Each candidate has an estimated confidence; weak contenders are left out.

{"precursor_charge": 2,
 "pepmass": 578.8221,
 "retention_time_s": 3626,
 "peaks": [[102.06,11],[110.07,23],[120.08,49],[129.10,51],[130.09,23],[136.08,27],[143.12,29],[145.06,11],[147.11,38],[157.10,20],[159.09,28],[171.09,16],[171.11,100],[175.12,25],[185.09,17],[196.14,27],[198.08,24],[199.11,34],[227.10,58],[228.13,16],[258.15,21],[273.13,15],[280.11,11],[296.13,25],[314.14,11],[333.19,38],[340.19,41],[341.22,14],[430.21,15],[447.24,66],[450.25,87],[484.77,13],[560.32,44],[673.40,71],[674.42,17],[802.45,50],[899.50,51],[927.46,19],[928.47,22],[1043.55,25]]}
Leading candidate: LGSPELINWK
P(correct): 99%
Calculated monoisotopic mass: 1155.6288 Da
Matched intensity: 77%
Bond coverage: 9 of 9
Protein match: Glycine N-acyltransferase (GLYAT, Q6IB77)
Taxon: Homo sapiens
Annotation: b2 (171.11), y7²⁺ (450.25), y5 (673.40), y3 (447.24), internal-PE (227.10), y1-H2O (129.10), y7 (899.50), y6 (802.45), y4 (560.32), internal-PEL (340.19), y1 (147.11), y2 (333.19), internal-PE-CO (199.11), a2 (143.12), Imm-W (159.09), internal-SPE-H2O (296.13), y9 (1043.55), y1-NH3 (130.09), b3 (258.15), internal-SP-CO (157.10), internal-SP (185.09), internal-IN (228.13), y3-NH3 (430.21), y8-H2O²⁺ (484.77), Imm-E (102.06), internal-GS (145.06), internal-SPE (314.14)

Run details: The biological material was derived from Homo sapiens. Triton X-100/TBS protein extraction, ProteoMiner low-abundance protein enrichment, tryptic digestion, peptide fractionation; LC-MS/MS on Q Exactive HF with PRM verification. The sample: material: liver tissue; method: LC-MS/MS, Q Exactive HF. How were the ions fragmented? By HCD.